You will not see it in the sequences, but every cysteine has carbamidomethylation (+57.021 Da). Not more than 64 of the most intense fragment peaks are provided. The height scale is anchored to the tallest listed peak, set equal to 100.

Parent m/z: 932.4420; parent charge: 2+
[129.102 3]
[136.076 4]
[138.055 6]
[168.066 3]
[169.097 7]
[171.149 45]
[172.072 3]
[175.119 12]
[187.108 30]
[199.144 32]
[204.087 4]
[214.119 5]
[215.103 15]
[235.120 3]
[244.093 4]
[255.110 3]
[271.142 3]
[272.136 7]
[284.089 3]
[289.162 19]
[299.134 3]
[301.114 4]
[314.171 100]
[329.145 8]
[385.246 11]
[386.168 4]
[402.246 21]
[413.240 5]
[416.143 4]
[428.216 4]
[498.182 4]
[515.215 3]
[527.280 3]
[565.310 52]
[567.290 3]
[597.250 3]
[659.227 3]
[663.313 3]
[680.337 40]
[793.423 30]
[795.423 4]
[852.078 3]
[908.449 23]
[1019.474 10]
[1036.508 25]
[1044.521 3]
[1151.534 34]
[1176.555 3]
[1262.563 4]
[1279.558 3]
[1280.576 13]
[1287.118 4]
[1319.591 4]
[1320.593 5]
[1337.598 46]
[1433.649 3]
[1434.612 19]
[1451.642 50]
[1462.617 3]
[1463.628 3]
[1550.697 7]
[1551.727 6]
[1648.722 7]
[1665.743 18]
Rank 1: VVDVNGEDQDIDYLNR
Confidence in the match: 99%
Modifications: none | Chemical formula: C78H122N22O31 | Calculated mass: 1862.8646 Da | Precursor mass error: +2.6 ppm | Bond coverage: 14 of 15 | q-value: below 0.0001 | Observed mass: 1862.869 Da | Order not shown by the fragments: none
Peak labels:
[129.102 3] none
[136.076 4] Imm-Y
[138.055 6] none
[168.066 3] none
[169.097 7] none
[171.149 45] a2
[172.072 3] int(NG)
[175.119 12] y1
[187.108 30] int(VD-CO)
[199.144 32] b2
[204.087 4] none
[214.119 5] int(VN)
[215.103 15] int(VD)
[235.120 3] none
[244.093 4] int(DQ)
[255.110 3] none
[271.142 3] int(VNG)
[272.136 7] y2-NH3
[284.089 3] none
[289.162 19] y2
[299.134 3] none
[301.114 4] int(NGE)
[314.171 100] b3
[329.145 8] int(DVN)
[385.246 11] a4
[386.168 4] int(DVNG)
[402.246 21] y3
[413.240 5] b4
[416.143 4] int(NGED)
[428.216 4] int(VDVN)
[498.182 4] none
[515.215 3] none
[527.280 3] b5
[565.310 52] y4
[567.290 3] none
[597.250 3] none
[659.227 3] none
[663.313 3] y5-NH3
[680.337 40] y5
[793.423 30] y6
[795.423 4] none
[852.078 3] none
[908.449 23] y7
[1019.474 10] y8-NH3
[1036.508 25] y8
[1044.521 3] none
[1151.534 34] y9
[1176.555 3] none
[1262.563 4] y10-H2O
[1279.558 3] none
[1280.576 13] y10
[1287.118 4] none
[1319.591 4] y11-H2O
[1320.593 5] y11-H2O M+1
[1337.598 46] y11
[1433.649 3] none
[1434.612 19] y12-NH3
[1451.642 50] y12
[1462.617 3] none
[1463.628 3] none
[1550.697 7] y13
[1551.727 6] none
[1648.722 7] y14-NH3
[1665.743 18] y14

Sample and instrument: Digestion: trypsin. Fragmentation used: HCD.